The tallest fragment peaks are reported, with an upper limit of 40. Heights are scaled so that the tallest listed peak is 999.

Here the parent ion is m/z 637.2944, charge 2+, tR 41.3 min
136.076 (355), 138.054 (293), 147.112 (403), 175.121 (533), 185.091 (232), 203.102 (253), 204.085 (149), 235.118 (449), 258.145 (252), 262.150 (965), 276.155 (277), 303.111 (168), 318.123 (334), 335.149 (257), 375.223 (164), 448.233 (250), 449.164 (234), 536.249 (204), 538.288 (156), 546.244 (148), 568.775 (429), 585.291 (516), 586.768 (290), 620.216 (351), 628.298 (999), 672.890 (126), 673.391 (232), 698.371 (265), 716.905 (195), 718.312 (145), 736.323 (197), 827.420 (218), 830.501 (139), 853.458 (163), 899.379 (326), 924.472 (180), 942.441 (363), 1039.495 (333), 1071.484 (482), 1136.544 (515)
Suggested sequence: TTEDELHIC(cam)R
Match probability: 99%
Precursor neutral mass: 1272.574 Da
Interpreted peaks: 175.121 = y1; 335.149 = y2; 448.233 = y3; 585.291 = y4; 698.371 = y5; 827.420 = y6; 942.441 = y7; 1071.484 = y8; 536.249 = y8^2+; 586.768 = y9^2+; 203.102 = b2; 318.123 = y2-17; 185.091 = b2-18; 628.298 = p-18^2+

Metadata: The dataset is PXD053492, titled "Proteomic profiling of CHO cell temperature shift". Derived from Cricetulus griseus. The sample: strain: CHO-K1 (monoclonal antibody producing); material: cells; medium: SFM-II; treatment: 37 °C (no shift). Proteins were proteolysed with trypsin. The peptide ions were fragmented by HCD; the mass spectrometer was Orbitrap Eclipse.